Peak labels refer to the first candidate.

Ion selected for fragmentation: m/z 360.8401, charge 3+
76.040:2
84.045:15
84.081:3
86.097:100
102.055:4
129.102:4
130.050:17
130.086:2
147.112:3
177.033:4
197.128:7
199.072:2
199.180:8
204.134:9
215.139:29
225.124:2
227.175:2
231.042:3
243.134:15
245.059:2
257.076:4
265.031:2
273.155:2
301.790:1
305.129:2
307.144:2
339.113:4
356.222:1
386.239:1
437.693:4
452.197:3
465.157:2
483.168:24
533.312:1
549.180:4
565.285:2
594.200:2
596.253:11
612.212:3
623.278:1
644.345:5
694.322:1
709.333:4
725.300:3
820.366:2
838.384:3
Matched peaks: 84.045 immonium E-H2O, 84.081 immonium K-NH3, 86.097 immonium L/I, 102.055 immonium E, 129.102 y1-H2O, 130.086 y1-NH3, 147.112 y1, 199.180 LI-CO internal, 204.134 y2, 215.139 a2, 225.124 b2-H2O, 227.175 LI internal, 243.134 b2, 356.222 b3, 594.200 y3-H2O, 612.212 y3, 725.300 y4, 838.384 y5
Match: IELIC(+305.07)GK (90%)
Chemical formula: C44H77N11O16S2 | Precursor error: -0.6 ppm | Backbone bonds with an ion: 5 of 6 | From protein: UDP-glucose 4-epimerase (SMACR_01166, A0A8S8ZHJ5) | Protein's organism: Sordaria macrospora | Precursor neutral mass: 1079.498 Da

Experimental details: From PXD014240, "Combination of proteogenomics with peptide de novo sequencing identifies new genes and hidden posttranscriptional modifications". Organism of origin: Sordaria macrospora. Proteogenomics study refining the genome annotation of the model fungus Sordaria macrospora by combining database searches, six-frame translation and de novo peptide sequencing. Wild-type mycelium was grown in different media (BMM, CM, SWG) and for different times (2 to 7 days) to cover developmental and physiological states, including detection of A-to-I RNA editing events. Conditions of this sample: strain: R19027 (wild type); genotype: wild type; genome: PRJNA391581; material: mycelium; time: 7 days; medium: BMM liquid medium; method: trypsin digestion, pH 8. The peptides result from digestion with trypsin.